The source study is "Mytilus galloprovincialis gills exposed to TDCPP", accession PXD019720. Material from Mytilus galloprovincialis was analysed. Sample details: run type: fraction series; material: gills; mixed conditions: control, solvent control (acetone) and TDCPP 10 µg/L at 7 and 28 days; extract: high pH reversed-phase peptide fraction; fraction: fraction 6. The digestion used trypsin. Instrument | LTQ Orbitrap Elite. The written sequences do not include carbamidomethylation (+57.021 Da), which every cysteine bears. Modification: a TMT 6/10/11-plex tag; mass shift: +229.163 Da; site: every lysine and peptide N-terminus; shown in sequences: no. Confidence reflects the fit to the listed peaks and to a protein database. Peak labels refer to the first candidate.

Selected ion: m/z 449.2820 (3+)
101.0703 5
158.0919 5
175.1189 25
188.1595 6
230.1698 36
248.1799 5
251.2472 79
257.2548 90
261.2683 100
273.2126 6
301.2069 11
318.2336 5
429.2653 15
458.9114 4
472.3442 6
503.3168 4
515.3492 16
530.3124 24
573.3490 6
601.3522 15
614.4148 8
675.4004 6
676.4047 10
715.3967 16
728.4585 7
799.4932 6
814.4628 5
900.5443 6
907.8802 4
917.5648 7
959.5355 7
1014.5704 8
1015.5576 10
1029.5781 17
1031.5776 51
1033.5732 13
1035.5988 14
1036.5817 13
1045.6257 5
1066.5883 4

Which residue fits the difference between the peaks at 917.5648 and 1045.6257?
It works out to 128.0609, which fits glutamine (Q) (residue mass 128.0586).

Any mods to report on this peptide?
No modifications to list.

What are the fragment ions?
175.1189 y1+, 917.5648 y6+, 1045.6257 y7+, 301.2069 b1+, 429.2653 b2+, 530.3124 b3+, 601.3522 b4+, 715.3967 b5+, 814.4628 b6+, 158.0919 y1-NH3+, 515.3492 y2-NH3+, 614.4148 y3-NH3+, 728.4585 y4-NH3+, 799.4932 y5-NH3+, 900.5443 y6-NH3+, 273.2126 a1+, 101.0703 immonium Q, 230.1698 cleaved tag

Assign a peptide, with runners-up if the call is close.
AQTANVKR - 99%

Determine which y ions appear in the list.
y1, y6 and y7.

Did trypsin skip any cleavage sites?
1 (after K7).

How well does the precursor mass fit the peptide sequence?
The deviation from the calculated m/z of 449.2821 is -0.1 ppm.

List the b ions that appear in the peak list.
b1, b2, b3, b4, b5 and b6.